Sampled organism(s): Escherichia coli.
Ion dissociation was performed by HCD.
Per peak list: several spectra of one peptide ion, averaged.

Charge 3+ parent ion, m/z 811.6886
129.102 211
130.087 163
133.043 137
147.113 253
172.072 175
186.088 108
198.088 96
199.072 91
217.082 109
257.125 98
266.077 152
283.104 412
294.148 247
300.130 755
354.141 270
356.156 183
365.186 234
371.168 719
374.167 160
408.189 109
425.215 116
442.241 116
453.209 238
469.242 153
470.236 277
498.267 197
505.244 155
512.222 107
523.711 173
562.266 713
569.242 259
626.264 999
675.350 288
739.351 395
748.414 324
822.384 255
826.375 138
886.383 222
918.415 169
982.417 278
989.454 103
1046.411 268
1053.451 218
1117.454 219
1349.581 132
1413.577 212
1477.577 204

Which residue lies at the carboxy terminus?
K = lysine.

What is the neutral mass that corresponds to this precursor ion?
That works out to 2432.044 Da: (m/z − 1.00728) × 3.

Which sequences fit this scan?
NGQAVGTNTIGSSEAC[Carbamidomethyl]M[Oxidation]LGGM[Oxidation]AM[Oxidation]K
Confidence: almost certain, 99%

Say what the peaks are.
- 626.264: y6
- 300.130: b3
- 371.168: b4
- 562.266: y6-CH4SO
- 283.104: b3-NH3
- 739.351: y7
- 675.350: y7-CH4SO
- 982.417: y19^2
- 470.236: b5
- 354.141: b4-NH3
- 1046.411: y9
- 569.242: y5
- 822.384: y8-CH4SO
- 147.113: y1
- 294.148: y2
- 453.209: b5-NH3
- 365.186: y3
- 886.383: y8
- 1117.454: y10
- 1053.451: y10-CH4SO
- 1413.577: y14-CH4SO
- 129.102: y1-H2O
- 1477.577: y14
- 172.072: b2
- 523.711: y9^2
- 130.087: y1-NH3
- 374.167: int GTNT
- 505.244: y5-CH4SO
- 826.375: b9-NH3
- 133.043: C(cam) immonium
- 442.241: a5
- 217.082: int SE
- 186.088: int GQ
- 512.222: y4
- 257.125: int GQA
- 199.072: int SE-H2O

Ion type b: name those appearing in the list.
b2, b3, b4 and b5.